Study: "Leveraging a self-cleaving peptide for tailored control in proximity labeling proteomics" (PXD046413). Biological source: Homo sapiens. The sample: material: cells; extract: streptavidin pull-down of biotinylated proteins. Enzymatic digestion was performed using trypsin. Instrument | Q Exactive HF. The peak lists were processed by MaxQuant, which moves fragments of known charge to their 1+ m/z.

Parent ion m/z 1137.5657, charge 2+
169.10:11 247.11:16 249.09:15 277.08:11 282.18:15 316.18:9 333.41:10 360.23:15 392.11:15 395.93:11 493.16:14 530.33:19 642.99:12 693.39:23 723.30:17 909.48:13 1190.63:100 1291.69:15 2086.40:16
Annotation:
m/z 1190.63: y11
m/z 693.39: y6
m/z 530.33: y5
m/z 247.11: b2-H2O
m/z 392.11: int. M[Oxidation]ED
m/z 1291.69: y12
m/z 249.09: int. TM[Oxidation]
m/z 282.18: int. PAL
m/z 360.23: y3
m/z 493.16: int. TM[Oxidation]ED
m/z 909.48: y8
m/z 169.10: int. PA
m/z 316.18: int. TLT
Peptide call: YTLTM[Oxidation]EDLTPALSEYGINVK (confidence 90%)
Modified residues: oxidation on M5 | Molecular formula: C101H160N22O35S | Calculated mass: 2273.1137 Da | Error: +1.4 ppm | Share of listed intensity explained: 78% | Backbone bonds with an ion: 6 of 19 | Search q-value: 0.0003 | Neutral mass: 2273.117 Da | Order not shown by the fragments: Y1-L8, P10-L12, S13-E14, G16-I17, N18-K20